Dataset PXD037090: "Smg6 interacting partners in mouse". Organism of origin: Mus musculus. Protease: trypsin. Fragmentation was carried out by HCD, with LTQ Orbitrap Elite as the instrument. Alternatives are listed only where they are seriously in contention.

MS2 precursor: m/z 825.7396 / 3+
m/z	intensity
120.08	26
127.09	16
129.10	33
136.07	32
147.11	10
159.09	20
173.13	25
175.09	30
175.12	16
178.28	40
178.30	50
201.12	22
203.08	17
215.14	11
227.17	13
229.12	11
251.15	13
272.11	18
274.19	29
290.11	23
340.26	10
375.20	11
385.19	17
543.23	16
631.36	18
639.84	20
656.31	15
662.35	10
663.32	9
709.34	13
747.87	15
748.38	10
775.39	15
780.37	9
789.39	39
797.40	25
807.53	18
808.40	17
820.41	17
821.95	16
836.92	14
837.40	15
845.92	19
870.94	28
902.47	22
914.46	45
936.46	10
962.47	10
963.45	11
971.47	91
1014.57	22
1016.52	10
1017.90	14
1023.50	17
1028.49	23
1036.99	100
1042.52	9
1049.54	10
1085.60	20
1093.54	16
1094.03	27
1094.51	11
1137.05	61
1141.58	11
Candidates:
1. AMSIMNSFVTDIFERIASEASR, fairly high
Modified residues: none
Monoisotopic mass: 2474.1934 Da
Error: +1.4 ppm
Neutral mass: 2474.197 Da
Fragment annotation:
ion	m/z
imm F	120.08
SI-CO internal	173.13
a2	175.09
y1	175.12
SI internal	201.12
b2	203.08
DI internal	229.12
b3-H2O	272.11
b3	290.11
b4-H2O	385.19
y11++	639.84
y13++	747.87
y14++	797.40
y15++	870.94
y16++	914.46
y17-H2O++	962.47
y17++	971.47
y18-NH3++	1028.49
y18++	1036.99
y19++	1093.54
y19++ 13C	1094.03
y20++	1137.05